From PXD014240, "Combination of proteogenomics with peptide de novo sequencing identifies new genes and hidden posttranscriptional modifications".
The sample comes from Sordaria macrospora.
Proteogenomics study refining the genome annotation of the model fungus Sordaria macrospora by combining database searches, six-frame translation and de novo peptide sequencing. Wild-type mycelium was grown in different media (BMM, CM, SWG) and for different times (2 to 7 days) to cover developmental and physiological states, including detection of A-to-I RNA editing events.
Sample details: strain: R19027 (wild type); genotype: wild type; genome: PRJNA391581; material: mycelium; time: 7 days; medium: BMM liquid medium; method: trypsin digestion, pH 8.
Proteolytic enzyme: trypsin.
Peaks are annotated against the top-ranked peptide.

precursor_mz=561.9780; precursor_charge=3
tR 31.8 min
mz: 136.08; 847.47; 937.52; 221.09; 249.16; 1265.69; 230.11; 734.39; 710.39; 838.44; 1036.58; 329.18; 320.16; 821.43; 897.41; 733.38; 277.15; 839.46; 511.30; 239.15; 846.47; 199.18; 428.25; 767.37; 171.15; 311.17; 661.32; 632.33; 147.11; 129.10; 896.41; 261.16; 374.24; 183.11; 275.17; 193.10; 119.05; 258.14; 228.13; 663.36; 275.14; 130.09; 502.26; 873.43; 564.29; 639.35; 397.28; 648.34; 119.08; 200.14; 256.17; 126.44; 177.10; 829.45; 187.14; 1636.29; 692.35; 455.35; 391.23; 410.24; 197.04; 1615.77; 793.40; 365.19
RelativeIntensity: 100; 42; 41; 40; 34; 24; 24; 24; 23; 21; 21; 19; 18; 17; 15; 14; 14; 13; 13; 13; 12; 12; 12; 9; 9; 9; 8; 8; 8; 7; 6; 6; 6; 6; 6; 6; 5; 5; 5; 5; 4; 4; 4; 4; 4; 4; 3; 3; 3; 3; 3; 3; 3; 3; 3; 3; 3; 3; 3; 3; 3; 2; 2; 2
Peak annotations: {"y1+ +K": 147.11, "y2+ +Q": 275.17, "y3+ +V": 374.24, "y4+ +H": 511.30, "y5+ +Q": 639.35, "y6+ +A": 710.39, "y7+ +Q": 838.44, "y8+ +V": 937.52, "y9+ +V": 1036.58, "y11+ +TQ": 1265.69, "b2+ +YG": 221.09, "b3+ +V": 320.16, "b6+ +VTQ": 648.34, "b8+ +VV": 846.47, "y1-H2O+": 129.10, "y1-NH3+": 130.09, "y2-NH3+": 258.14, "y7-NH3+": 821.43, "b5-H2O+": 502.26, "b8-NH3+": 829.45, "a2+": 193.10, "QV-CO internal": 200.14, "QV internal": 228.13, "TQ internal": 230.11, "GVV internal": 256.17, "VTQ-H2O internal": 311.17, "VTQ internal": 329.18, "QHV internal": 365.19, "immonium Y": 136.08}
Plausible peptides:
  YGVVTQVVQAQHVQK	confident, 99%
Modifications: none
Chemical formula: C75H122N22O22
Mass error: +1.0 ppm
Intensity explained: 60%
Bonds covered: 12 of 14
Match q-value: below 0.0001
Protein's organism: Sordaria macrospora
Neutral mass: 1682.912 Da